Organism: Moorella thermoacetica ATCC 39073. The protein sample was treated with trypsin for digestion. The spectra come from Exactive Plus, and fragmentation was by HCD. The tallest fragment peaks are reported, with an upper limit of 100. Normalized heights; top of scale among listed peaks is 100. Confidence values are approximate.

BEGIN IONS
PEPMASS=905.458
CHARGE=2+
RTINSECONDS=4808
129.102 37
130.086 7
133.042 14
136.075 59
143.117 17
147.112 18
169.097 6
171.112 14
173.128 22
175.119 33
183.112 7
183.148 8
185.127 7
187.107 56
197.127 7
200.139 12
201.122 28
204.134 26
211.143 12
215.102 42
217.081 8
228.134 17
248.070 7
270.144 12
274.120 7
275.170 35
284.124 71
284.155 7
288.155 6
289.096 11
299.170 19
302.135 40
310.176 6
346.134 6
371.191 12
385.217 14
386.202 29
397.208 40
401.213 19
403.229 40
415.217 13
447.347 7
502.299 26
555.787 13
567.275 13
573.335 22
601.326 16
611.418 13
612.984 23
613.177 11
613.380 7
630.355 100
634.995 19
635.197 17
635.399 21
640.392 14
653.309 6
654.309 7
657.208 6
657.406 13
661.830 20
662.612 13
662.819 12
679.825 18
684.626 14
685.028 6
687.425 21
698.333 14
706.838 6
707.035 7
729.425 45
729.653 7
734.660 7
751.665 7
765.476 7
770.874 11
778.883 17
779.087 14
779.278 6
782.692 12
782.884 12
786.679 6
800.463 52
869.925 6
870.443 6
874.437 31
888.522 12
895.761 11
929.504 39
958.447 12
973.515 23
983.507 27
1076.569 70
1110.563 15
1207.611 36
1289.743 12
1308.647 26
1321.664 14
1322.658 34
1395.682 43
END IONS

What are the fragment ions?
y1+ (147.112) | y2+ (204.134) | y3+ (275.170) | y4+ (403.229) | y5+ (502.299) | y6+ (573.335) | y7+ (630.355) | y8+ (729.425) | y9+ (800.463) | y10+ (929.504) | y11+ (1076.569) | y12+ (1207.611) | y13+ (1308.647) | y14+ (1395.682) | b2+ (215.102) | b3+ (302.135) | b4+ (415.217) | y1-H2O+ (129.102) | y1-NH3+ (130.086) | y4-H2O+ (385.217) | y4-NH3+ (386.202) | b3-H2O+ (284.124) | b4-H2O+ (397.208) | a2+ (187.107) | AV-CO internal (143.117) | AV internal (171.112) | SL-CO internal (173.128) | SL-H2O internal (183.112) | VQ-CO internal (200.139) | SL internal (201.122) | VQ internal (228.134) | SLS-H2O internal (270.144) | SLS internal (288.155) | AVQ internal (299.170)

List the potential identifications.
DVSLSTMFEAVGAVQAGK
Match confidence: confident, 99%
Other candidates: none

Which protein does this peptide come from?
Dihydroxy-acid dehydratase (ilvD, Q2RG93), residues 154 to 171 (other genes whose proteins hold it: 2).

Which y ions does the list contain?
y1, y2, y3, y4, y5, y6, y7, y8, y9, y10, y11, y12, y13 and y14.

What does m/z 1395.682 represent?
mz=1395.682; ion=y14+; description=the last 14 residues (STMFEAVGAVQAGK), charge 1+

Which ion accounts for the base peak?
Ion y7+ is the peak at m/z 630.355: the last 7 residues (GAVQAGK), charge 1+.